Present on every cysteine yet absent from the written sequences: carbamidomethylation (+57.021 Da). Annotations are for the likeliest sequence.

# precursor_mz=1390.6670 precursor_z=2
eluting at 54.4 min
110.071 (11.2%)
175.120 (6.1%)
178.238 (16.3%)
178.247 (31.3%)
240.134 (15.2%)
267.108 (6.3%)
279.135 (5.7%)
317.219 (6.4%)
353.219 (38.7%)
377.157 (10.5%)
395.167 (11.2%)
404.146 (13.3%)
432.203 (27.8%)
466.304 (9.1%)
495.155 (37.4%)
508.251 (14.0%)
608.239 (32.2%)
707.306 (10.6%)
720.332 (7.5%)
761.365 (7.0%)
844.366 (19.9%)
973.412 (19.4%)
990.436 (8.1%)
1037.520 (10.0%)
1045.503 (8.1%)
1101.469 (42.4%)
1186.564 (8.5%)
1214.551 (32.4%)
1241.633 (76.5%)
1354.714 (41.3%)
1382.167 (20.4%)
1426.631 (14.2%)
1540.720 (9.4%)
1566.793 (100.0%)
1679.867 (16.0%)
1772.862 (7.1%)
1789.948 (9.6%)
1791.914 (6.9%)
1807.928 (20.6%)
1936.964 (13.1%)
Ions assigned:
m/z 175.120: y1 +R
m/z 432.203: y3 +PC
m/z 761.365: y6 +LSE
m/z 1045.503: y9 +GNI
m/z 1241.633: y11 +PV
m/z 1354.714: y12 +I
m/z 1566.793: y14 +PD
m/z 1679.867: y15 +L
m/z 1807.928: y16 +Q
m/z 1936.964: y17 +E
m/z 1037.520: y18^2 +H
m/z 495.155: b3 +(+42.01)-YCE
m/z 608.239: b4 +L
m/z 707.306: b5 +V
m/z 844.366: b6 +H
m/z 973.412: b7 +E
m/z 1101.469: b8 +Q
m/z 1214.551: b9 +L
m/z 1426.631: b11 +PD
m/z 1186.564: a9
m/z 1382.167: precursor-NH3^2
m/z 267.108: int. HE
m/z 377.157: int. HEQ-H2O
m/z 395.167: int. HEQ
m/z 508.251: int. HEQL
m/z 110.071: immonium H
Leading candidate: (+42.01)-YCELVHEQLPDIPVGNILSEPCR 0.90
PTMs: acetylation on the N-terminus
Formula: C121H190N32O39S2
Calculated mass: 2779.3309 Da
Matched intensity: 77%
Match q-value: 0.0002
Neutral mass: 2779.319 Da
Order not fixed by the main ion series: Y1-E3, P10-D11, P13-V14, G15-I17, L18-E20, P21-C22

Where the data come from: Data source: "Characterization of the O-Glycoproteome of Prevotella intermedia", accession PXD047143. The sample derives from Prevotella intermedia ATCC 25611 = DSM 20706. Sample conditions: strain: ATCC 25611. enzyme=trypsin. Data were collected with HCD fragmentation on Orbitrap Fusion Lumos.